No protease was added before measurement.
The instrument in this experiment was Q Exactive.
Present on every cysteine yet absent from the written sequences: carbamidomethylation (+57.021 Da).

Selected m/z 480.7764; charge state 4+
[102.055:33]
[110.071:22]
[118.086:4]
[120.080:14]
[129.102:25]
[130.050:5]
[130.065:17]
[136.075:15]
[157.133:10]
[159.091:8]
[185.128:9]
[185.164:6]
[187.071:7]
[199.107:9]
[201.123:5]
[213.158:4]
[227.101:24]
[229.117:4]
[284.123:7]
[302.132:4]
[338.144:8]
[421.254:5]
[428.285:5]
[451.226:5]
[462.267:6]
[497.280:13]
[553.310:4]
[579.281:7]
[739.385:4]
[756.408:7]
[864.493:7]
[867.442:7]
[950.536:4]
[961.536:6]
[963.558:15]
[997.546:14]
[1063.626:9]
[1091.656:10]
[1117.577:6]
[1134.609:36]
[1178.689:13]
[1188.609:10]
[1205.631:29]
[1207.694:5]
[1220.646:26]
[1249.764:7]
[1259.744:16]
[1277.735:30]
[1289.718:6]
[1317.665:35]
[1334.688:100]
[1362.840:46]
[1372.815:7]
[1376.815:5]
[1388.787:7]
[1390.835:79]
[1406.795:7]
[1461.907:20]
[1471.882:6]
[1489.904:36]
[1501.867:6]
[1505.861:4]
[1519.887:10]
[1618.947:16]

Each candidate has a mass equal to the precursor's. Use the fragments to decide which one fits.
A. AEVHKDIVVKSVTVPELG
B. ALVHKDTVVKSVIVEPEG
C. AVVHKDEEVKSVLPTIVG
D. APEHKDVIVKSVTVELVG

Option: B; peptide: ALVHKDTVVKSVIVEPEG.

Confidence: 0.99
Fragment ions: imm E at 102.055, imm H at 110.071, a2 at 157.133, b2 at 185.128, y2-H2O at 187.071, y3-H2O at 284.123, y3 at 302.132, b4 at 421.254, int(TVVK) at 428.285, b8 at 864.493, b9 at 963.558, b10 at 1091.656, b11 at 1178.689, b12-H2O at 1259.744, a13 at 1362.840, b13-H2O at 1372.815, b13 at 1390.835, a14 at 1461.907, b14-H2O at 1471.882, b14 at 1489.904, b15 at 1618.947